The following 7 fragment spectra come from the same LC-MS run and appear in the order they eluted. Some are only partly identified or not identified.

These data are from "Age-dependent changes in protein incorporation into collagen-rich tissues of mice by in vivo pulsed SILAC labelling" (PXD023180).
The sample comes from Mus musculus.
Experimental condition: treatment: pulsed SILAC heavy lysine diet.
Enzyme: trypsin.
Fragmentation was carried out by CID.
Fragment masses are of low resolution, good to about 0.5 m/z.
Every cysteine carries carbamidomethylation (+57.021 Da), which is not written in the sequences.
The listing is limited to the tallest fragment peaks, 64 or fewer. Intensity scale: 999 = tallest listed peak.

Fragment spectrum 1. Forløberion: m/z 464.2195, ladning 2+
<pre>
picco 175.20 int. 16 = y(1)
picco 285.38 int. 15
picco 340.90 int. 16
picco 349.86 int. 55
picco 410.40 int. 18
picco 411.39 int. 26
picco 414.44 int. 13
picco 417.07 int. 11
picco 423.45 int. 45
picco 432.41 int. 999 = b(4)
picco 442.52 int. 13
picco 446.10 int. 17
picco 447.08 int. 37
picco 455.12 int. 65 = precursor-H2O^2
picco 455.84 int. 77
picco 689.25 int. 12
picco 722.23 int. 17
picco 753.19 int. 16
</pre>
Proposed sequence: RSTSSSM(+15.99)R
Conf.: 70%

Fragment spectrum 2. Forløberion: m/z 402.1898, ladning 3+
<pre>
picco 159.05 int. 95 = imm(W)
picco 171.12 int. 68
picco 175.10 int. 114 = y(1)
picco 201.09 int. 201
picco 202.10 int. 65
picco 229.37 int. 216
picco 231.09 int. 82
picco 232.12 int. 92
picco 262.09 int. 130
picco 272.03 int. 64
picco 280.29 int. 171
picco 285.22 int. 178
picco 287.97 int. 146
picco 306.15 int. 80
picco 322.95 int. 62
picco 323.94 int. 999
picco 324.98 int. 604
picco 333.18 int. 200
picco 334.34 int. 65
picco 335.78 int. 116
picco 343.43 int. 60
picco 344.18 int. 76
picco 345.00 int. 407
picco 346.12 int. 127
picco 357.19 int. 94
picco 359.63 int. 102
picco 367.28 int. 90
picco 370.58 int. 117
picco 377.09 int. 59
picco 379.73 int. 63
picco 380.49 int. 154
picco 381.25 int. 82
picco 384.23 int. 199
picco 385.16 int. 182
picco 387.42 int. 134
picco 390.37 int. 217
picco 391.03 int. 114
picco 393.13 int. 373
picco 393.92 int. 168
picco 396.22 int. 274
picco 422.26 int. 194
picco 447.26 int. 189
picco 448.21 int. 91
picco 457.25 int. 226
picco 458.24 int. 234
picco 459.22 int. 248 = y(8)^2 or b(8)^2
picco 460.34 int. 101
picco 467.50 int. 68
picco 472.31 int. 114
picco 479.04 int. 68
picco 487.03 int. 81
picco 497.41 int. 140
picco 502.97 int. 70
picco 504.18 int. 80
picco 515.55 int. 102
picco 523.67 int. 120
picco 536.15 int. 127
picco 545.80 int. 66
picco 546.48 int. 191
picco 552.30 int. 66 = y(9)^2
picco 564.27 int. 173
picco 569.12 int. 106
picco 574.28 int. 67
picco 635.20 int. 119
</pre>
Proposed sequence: TWDPSDQSLR
Conf.: 50%
Runners-up: ISRPGDSDDSR (10%)
Different peptides fit this precursor.

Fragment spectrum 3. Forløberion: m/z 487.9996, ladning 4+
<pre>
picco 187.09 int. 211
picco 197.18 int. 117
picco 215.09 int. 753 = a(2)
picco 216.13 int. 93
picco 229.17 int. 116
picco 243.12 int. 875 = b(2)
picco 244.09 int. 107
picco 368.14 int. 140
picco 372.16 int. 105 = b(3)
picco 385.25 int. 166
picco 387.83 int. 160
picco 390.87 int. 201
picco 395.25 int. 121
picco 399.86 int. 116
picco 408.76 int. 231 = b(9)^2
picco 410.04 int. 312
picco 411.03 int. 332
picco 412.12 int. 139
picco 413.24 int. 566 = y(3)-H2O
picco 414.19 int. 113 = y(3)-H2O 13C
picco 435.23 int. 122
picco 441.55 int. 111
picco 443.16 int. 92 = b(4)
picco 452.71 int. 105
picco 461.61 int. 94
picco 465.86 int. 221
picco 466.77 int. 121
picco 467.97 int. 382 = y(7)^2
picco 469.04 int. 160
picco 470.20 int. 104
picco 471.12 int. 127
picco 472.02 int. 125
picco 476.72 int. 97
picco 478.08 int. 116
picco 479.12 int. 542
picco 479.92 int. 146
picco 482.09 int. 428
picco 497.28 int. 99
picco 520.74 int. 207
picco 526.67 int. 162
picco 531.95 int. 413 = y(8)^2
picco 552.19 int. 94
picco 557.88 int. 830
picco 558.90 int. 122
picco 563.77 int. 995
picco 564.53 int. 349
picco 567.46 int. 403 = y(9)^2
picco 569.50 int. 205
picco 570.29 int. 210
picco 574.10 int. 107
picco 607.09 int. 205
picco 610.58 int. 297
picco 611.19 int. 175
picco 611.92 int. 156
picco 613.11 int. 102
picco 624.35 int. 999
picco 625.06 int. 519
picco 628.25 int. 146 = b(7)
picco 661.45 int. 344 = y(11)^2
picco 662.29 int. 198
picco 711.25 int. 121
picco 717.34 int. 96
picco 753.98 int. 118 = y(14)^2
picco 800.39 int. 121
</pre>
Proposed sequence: LEEAGGATSAQIEM(+15.99)NKKR
Conf.: 99%
PTMs: oxidation on M14; Chemical formula: C79H137N25O30S; Calculated mass: 1947.9684 Da; Bond coverage: 7 of 17

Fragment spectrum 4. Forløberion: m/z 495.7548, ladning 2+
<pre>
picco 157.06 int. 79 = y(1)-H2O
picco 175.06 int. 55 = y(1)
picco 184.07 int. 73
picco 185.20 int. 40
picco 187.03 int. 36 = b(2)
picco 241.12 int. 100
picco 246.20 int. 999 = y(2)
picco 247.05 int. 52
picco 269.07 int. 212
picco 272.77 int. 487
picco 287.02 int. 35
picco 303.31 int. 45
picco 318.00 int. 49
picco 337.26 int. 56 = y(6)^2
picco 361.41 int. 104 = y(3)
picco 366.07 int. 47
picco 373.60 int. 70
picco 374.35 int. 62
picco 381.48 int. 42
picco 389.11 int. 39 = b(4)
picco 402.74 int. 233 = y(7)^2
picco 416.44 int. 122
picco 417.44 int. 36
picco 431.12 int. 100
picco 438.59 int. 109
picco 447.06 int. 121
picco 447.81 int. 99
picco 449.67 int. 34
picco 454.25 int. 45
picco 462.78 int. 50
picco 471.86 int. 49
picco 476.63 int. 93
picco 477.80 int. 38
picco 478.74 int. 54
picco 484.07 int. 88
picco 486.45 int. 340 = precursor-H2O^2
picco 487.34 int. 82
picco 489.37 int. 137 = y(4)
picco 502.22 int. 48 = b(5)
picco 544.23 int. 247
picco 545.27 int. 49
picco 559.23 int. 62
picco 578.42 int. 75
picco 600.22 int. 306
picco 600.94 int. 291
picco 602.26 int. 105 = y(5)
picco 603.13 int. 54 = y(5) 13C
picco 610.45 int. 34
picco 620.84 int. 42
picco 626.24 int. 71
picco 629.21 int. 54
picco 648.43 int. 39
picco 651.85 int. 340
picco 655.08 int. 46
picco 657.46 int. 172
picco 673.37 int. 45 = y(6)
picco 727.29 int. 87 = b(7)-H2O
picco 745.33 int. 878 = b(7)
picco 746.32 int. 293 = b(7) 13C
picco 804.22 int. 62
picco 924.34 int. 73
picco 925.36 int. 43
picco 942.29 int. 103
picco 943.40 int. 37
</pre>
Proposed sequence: GEMALKDAR
Conf.: 99%
PTMs: none; Chemical formula: C40H71N13O14S; Calculated mass: 989.4964 Da; Bond coverage: 7 of 8

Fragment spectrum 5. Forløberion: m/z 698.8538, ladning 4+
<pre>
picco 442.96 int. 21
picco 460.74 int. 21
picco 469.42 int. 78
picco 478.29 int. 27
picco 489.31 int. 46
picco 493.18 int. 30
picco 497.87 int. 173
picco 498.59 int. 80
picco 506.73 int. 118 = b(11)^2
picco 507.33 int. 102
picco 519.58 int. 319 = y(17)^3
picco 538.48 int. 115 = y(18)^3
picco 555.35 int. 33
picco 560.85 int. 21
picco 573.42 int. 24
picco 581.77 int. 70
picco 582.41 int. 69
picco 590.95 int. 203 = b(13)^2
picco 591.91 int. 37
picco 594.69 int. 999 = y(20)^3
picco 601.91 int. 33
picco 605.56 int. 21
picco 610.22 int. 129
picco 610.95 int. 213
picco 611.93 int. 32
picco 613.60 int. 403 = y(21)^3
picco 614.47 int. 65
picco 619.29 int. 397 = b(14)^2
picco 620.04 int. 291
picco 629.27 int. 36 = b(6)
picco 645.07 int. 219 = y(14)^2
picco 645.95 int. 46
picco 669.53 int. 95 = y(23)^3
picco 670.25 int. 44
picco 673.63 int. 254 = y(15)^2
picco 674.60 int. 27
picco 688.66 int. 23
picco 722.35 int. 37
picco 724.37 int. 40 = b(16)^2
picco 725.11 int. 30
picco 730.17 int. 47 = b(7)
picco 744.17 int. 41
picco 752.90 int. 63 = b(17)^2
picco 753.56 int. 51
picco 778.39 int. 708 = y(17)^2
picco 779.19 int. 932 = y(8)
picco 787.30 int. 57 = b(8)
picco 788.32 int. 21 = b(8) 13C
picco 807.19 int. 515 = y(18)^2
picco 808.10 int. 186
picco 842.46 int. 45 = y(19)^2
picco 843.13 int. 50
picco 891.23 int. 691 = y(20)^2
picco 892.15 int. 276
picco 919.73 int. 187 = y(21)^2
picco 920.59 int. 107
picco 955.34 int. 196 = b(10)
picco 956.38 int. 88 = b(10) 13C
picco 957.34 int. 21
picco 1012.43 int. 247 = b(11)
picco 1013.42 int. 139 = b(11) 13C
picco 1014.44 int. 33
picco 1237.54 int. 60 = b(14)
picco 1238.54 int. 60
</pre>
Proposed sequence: NGDRGETGPAGPAGPIGPAGARGPAGPQGPR
Conf.: 90%
PTMs: none; Chemical formula: C116H186N42O39; Calculated mass: 2791.3862 Da; Bond coverage: 11 of 30

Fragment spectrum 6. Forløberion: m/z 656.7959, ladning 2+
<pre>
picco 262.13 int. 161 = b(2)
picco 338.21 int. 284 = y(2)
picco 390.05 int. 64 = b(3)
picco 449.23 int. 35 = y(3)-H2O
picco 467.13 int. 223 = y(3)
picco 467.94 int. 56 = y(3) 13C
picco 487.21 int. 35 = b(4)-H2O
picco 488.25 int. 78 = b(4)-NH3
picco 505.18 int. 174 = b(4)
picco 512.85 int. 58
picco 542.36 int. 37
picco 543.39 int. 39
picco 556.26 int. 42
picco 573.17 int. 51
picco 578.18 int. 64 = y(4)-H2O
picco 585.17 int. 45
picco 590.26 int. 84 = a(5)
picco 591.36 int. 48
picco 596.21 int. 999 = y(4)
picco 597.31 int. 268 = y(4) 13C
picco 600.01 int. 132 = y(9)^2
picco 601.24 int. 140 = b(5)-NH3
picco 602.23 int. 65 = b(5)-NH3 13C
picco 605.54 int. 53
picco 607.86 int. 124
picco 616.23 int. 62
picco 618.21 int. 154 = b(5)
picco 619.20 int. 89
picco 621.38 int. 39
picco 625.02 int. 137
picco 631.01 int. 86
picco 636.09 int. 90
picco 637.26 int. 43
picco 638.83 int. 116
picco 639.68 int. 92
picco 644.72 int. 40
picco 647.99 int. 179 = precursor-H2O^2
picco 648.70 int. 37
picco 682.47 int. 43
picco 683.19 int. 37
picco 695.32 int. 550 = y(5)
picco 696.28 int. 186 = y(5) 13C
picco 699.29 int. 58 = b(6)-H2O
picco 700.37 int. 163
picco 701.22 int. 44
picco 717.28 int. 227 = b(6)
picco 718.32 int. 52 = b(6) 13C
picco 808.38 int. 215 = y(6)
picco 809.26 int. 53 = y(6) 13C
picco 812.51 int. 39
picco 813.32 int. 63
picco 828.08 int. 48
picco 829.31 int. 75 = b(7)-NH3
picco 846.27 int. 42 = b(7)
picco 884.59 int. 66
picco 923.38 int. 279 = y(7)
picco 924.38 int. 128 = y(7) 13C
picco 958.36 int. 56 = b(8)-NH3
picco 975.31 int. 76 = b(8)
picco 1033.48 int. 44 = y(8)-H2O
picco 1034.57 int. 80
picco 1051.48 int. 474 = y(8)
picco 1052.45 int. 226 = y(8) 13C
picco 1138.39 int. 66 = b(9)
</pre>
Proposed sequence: NM(+15.99)QDLVEEYR
Conf.: 99%
PTMs: oxidation on M2; Chemical formula: C54H85N15O21S; Calculated mass: 1311.5765 Da; Bond coverage: 9 of 9

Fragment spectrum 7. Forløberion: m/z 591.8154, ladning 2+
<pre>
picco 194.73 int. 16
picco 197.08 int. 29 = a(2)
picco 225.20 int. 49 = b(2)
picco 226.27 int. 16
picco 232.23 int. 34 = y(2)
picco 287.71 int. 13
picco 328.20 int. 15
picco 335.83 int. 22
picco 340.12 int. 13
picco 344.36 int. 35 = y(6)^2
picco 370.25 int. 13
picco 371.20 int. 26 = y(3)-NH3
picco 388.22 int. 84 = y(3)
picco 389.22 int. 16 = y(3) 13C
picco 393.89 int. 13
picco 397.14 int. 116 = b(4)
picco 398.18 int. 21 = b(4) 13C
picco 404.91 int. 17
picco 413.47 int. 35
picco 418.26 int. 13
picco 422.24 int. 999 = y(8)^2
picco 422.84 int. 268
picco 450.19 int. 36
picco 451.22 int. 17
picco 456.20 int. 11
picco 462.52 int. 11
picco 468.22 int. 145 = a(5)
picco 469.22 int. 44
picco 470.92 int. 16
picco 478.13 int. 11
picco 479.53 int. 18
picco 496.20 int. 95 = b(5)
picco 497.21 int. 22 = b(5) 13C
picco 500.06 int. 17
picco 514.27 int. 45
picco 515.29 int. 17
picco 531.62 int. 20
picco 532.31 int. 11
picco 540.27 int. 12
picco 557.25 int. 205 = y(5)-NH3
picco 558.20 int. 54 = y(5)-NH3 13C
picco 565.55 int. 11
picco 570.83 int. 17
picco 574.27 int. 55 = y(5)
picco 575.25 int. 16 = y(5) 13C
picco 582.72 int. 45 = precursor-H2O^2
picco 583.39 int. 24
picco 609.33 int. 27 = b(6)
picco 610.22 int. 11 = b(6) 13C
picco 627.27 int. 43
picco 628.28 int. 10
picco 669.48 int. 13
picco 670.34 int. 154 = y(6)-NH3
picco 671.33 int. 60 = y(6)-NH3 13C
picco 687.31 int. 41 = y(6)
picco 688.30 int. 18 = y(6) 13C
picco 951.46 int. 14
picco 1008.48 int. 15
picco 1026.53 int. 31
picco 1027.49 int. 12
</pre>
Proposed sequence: (-17.03)-QLDGVLGERGR
Conf.: 99%
PTMs: cyclisation to pyroglutamate on the N-terminus; Chemical formula: C49H83N17O17; Calculated mass: 1181.6153 Da; Bond coverage: 7 of 10